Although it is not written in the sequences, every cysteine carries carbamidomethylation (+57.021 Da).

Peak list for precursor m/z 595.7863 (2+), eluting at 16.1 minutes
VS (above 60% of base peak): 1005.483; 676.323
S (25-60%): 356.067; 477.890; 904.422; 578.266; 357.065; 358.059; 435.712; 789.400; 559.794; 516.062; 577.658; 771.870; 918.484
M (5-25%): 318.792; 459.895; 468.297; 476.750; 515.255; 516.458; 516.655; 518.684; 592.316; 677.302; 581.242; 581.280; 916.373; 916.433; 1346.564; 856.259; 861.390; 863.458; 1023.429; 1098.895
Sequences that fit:
1. GQTDISETSPR: 0.90
Elemental formula: C47H79N15O21; Calculated mass: 1189.5575 Da; Precursor error: +0.5 ppm; Share of listed intensity explained: 31%; Backbone bonds with an ion: 4 of 10; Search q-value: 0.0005; Protein's organism: Actinidia chinensis; Measured neutral mass: 1189.558 Da; Residues the ladder does not order: G1-Q2, S6-R11
Fragment ions: [(515.26, "b5"), (676.32, "y6"), (789.40, "y7"), (904.42, "y8"), (1005.48, "y9")]

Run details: In terms of species, the sample is from Actinidia chinensis. Sample conditions: material: extracellular vesicles from pollen; treatment: germinated pollen; medium: germination medium (10% sucrose, boric acid, calcium nitrate). The protease used was trypsin. The instrument used was TripleTOF 6600.